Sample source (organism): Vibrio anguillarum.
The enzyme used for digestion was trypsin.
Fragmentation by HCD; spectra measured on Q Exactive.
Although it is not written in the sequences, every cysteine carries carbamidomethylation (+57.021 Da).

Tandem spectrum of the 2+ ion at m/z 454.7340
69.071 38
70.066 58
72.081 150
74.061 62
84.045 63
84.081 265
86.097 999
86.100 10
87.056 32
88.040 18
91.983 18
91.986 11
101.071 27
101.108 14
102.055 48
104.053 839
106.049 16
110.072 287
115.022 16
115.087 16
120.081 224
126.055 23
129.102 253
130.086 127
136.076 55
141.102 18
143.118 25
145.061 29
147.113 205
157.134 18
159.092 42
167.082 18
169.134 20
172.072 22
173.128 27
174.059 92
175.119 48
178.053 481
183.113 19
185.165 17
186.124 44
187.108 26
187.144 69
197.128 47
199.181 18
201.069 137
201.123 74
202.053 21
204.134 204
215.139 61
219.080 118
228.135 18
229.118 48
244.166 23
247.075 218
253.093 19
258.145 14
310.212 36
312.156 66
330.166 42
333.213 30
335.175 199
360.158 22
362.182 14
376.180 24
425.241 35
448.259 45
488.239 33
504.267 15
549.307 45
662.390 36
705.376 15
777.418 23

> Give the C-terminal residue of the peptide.
K, that is, lysine.

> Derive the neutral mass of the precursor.
(m/z − 1.00728) × 2 = 907.453 Da.

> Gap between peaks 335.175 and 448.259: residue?
Difference 113.084, in line with leucine or isoleucine (L/I) (residue mass 113.084).

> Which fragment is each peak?
147.113 = y1 +K, 204.134 = y2 +G, 335.175 = y3 +M, 448.259 = y4 +I, 549.307 = y5 +T, 662.390 = y6 +L, 777.418 = y7 +D, 247.075 = b2 +MD, 360.158 = b3 +L, 129.102 = y1-H2O, 130.086 = y1-NH3, 186.124 = y2-H2O, 187.108 = y2-NH3, 219.080 = a2, 187.144 = internal LT-CO, 197.128 = internal LT-H2O, 201.123 = internal DL-CO, 215.139 = internal LT, 229.118 = internal DL, 312.156 = internal DLT-H2O, 330.166 = internal DLT, 74.061 = imm. T, 84.081 = imm. K-NH3, 86.097 = imm. L/I, 88.040 = imm. D, 101.108 = imm. K, 104.053 = imm. M

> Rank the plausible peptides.
1. MDLTIMGK [secure]

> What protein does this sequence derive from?
Gamma-glutamyl phosphate reductase (proA, A0ABD4QSF8), residues 1 to 8.

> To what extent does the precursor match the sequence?
By calculation the m/z is 454.7326, which means an error of +3.0 ppm.